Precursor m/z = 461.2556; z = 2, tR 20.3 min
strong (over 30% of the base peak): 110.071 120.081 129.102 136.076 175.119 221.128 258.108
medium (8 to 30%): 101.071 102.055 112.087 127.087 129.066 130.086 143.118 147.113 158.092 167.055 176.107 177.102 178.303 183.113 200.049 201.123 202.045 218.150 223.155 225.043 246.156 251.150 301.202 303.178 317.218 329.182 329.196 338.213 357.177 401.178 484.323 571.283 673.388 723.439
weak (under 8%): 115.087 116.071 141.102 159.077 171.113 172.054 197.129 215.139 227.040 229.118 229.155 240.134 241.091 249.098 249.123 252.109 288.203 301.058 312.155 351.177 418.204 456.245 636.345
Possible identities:
  TFGAEVVAK	about even, 60%
Measured neutral mass: 920.497 Da
Peak annotations: 221.128 = a2; 120.081 = imm. F; 258.108 = internal-GAE; 129.102 = y1-H2O; 357.177 = internal-GAEV; 147.113 = y1; 218.150 = y2; 673.388 = y7; 317.218 = y3; 130.086 = y1-NH3; 201.123 = y2-NH3; 102.055 = imm. E; 249.123 = b2

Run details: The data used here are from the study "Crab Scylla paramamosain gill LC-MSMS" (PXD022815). The sample is from Scylla paramamosain. The digesting enzyme was trypsin. The spectra come from Orbitrap Fusion Lumos, and fragmentation was by HCD.